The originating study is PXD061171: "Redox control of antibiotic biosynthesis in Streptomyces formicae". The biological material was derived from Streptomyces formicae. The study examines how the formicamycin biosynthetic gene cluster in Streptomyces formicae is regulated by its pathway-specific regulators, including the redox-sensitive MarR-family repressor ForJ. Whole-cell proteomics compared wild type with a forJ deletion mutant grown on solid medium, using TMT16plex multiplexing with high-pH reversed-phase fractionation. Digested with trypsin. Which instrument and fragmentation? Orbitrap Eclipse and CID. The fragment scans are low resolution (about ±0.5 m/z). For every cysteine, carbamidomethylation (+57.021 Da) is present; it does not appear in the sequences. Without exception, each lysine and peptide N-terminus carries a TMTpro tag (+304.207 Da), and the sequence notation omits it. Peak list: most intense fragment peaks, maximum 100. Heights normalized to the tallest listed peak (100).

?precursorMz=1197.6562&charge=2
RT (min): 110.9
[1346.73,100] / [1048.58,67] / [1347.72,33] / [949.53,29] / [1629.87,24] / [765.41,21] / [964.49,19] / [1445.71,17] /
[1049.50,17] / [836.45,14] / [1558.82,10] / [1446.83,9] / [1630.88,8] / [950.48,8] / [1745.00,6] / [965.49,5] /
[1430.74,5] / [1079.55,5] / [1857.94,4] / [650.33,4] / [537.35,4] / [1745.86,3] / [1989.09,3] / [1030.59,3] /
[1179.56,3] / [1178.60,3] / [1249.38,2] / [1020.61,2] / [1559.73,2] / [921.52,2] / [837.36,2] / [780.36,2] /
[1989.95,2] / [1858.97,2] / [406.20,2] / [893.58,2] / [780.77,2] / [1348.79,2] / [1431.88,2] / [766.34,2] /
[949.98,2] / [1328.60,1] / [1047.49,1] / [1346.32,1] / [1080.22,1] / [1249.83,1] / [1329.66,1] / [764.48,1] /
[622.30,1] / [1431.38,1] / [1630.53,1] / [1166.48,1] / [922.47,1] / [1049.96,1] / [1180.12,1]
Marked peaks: 780.36 [y8] | 964.49 [y10] | 1079.55 [y11] | 1178.60 [y12] | 1346.73 [y14] | 1445.71 [y15] | 1558.82 [y16] | 1629.87 [y17] | 1857.94 [y19] | 406.20 [b1] | 537.35 [b2] | 650.33 [b3] | 765.41 [b4] | 836.45 [b5] | 949.53 [b6] | 1048.58 [b7] | 1430.74 [b11] | 1030.59 [b7-H2O] | 921.52 [a6] | 1020.61 [a7] | 766.34 [b4 iso1] | 837.36 [b5 iso1] | 965.49 [y10 iso1] | 1049.50 [b7 iso1] | 1347.72 [y14 iso1] | 1446.83 [y15 iso1] | 1559.73 [y16 iso1] | 1858.97 [y19 iso1]
Possible identities:
#1 TMLDALVPAVDALGTSFAAAR (high)
Share of listed intensity explained: 87%; Backbone bonds with an ion: 11 of 20; Taxon: Streptomyces formicae; Neutral mass: 2393.298 Da; Order taken from the database: P8-A9, A12-L13, G14-R21